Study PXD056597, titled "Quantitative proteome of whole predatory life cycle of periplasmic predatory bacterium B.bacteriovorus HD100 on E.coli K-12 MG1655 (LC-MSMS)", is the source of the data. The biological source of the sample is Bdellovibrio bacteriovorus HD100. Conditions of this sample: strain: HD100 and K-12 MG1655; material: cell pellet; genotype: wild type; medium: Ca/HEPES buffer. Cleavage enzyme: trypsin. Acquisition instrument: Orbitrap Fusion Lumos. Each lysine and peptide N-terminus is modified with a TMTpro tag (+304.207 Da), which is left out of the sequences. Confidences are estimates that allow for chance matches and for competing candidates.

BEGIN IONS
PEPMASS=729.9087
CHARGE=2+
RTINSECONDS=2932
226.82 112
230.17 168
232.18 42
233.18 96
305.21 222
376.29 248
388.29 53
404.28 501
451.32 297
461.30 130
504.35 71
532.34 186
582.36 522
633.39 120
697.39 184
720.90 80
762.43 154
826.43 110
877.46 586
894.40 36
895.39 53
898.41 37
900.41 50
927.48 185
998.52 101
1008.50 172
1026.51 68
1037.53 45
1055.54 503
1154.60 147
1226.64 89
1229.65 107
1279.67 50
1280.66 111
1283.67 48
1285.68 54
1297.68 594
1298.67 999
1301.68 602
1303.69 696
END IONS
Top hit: VGATEDMK
Probability correct: 0.99
Chemical formula: C50[13C]14H109N11[15N]4O20S
Theoretical neutral mass: 1457.8045 Da
Share of listed intensity explained: 51%
Backbone bonds with an ion: 7 of 7
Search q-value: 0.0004
Protein match: Regulator protein pilR (pilR, Q6MMW0)
Marked peaks:
* 305.21 = cleaved tag
* 376.29 = a1
* 404.28 = b1
* 451.32 = y1
* 461.30 = b2
* 504.35 = a3
* 532.34 = b3
* 582.36 = y2
* 633.39 = b4
* 697.39 = y3
* 720.90 = precursor-H2O^2
* 762.43 = b5
* 826.43 = y4
* 877.46 = b6
* 927.48 = y5
* 998.52 = y6
* 1008.50 = b7
* 1037.53 = y7-H2O
* 1055.54 = y7